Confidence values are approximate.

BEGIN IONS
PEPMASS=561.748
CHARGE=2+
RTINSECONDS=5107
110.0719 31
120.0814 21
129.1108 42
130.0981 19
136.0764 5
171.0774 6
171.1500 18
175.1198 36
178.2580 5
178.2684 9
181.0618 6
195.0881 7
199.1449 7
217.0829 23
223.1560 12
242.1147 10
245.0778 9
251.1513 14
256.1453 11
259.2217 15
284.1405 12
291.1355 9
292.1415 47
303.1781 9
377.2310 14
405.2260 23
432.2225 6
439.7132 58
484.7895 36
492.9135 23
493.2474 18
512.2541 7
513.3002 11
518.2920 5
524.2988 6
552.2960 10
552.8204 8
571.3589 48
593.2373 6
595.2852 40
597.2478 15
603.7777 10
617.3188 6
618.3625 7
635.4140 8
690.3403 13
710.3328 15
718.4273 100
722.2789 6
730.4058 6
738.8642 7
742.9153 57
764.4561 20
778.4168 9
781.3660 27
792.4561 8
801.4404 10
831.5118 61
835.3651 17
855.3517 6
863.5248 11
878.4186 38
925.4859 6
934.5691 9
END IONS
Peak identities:
- y1, 175.1198
- y2, 303.1781
- y3, 432.2225
- y4, 595.2852
- y5, 781.3660
- y6, 878.4186
- y6 2+, 439.7132
- b2, 245.0778
- a2, 217.0829
- imm(Y), 136.0764
Possible peptides:
1. DEPWYEQR: 99%
Modified residues: none
Backbone bonds with an ion: 6 of 7
Protein match: Glutathione S-transferase protein (gstch4, Q2KBH4)
Protein positions: 124-131
Neutral mass: 1121.481 Da

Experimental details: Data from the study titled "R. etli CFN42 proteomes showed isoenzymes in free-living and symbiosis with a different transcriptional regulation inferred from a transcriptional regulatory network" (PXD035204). This one is from Rhizobium etli CFN 42. The sample: strain: CFN42; material: bacteroids from root nodules; setting: symbiosis with Phaseolus vulgaris; time: 18 days post-inoculation. Protease used: trypsin. Spectra were recorded on LTQ using HCD fragmentation.